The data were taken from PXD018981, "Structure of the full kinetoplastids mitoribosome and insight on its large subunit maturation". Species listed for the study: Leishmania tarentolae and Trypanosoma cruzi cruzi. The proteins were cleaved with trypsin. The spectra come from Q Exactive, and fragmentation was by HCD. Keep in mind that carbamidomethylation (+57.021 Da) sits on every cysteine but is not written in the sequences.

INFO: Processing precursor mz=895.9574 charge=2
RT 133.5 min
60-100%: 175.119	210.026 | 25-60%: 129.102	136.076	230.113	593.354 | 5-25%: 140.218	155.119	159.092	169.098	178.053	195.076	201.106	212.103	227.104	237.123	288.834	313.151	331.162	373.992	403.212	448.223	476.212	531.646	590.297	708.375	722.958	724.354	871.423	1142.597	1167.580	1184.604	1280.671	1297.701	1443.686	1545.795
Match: TQTYLSFLEDVYRR
ID confidence: 0.99
Mods: none
Elemental formula: C81H123N21O25
Bonds covered: 7 of 13
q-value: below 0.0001
Neutral mass: 1789.900 Da
Order not shown by the fragments: T1-Q2, S6-E9, V11-R13
Identified fragments: 136.076 (Y immonium); 175.119 (y1); 212.103 (b2-H2O); 230.113 (b2); 313.151 (b3-H2O); 331.162 (b3); 476.212 (b4-H2O); 593.354 (y4); 708.375 (y5); 1167.580 (y9-NH3); 1184.604 (y9); 1280.671 (y10-NH3); 1297.701 (y10); 1443.686 (b12-NH3)